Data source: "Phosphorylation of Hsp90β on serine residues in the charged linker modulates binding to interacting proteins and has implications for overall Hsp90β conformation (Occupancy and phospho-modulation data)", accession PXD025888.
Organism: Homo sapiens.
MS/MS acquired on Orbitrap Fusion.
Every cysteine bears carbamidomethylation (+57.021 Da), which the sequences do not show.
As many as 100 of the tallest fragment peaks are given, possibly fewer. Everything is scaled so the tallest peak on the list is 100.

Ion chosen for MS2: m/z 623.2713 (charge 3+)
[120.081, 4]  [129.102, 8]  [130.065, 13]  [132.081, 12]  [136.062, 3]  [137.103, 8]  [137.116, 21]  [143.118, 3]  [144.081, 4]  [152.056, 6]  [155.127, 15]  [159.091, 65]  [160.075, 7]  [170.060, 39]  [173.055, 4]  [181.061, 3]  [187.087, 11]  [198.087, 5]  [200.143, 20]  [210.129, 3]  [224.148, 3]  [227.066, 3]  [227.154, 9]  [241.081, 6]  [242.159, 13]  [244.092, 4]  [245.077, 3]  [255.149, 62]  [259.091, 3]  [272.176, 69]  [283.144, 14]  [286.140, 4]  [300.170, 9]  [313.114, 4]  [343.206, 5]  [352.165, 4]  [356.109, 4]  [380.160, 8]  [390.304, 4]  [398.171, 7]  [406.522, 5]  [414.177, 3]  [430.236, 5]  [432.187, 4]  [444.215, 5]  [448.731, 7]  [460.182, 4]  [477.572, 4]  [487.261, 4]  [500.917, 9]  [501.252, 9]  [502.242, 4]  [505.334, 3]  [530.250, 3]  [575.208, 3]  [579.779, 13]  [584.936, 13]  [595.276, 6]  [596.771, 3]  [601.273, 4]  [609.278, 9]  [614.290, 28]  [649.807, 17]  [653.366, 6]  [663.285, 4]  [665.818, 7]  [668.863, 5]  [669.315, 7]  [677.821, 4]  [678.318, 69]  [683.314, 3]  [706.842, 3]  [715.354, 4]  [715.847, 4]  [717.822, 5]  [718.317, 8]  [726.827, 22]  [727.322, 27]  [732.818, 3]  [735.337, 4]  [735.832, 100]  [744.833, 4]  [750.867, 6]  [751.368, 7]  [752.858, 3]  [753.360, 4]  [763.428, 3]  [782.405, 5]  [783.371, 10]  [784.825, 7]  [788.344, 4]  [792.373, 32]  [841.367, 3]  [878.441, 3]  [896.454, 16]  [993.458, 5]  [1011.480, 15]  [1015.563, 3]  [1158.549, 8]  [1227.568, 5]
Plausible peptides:
* WLDGAS[+79.9663]FDNER[+10.0083]GSTSK[+8.0142], 99%
Formula: C63[13C]12H113N16[15N]6O31P
Precursor error: +0.9 ppm
Matched intensity: 52%
Source protein: E3 ubiquitin-protein ligase UBR5 (UBR5, O95071)
Protein positions: 322-337
Observed mass: 1866.792 Da
Fragment assignments: 155.127 is y1 +K[+8.0142], 242.159 is y2 +S, 343.206 is y3 +T, 430.236 is y4 +S, 487.261 is y5 +G, 653.366 is y6 +R[+10.0083], 782.405 is y7 +E, 896.454 is y8 +N, 448.731 is y8²⁺, 1011.480 is y9 +D, 1158.549 is y10 +F, 579.779 is y10²⁺, 663.285 is y11²⁺ +S[+79.9663], 784.825 is y14²⁺ +DGA, 841.367 is y15²⁺ +L, 300.170 is b2 +WL, 137.116 is y1-H2O, 224.148 is y2-H2O, 878.441 is y8-H2O, 1227.568 is y11-H3PO4, 614.290 is y11-H3PO4²⁺, 649.807 is y12-H3PO4²⁺, 678.318 is y13-H3PO4²⁺, 735.832 is y14-H3PO4²⁺, 792.373 is y15-H3PO4²⁺, 272.176 is a2, 173.055 is internal DG, 244.092 is internal NE, 286.140 is internal LDG, 120.081 is F immonium, 159.091 is W immonium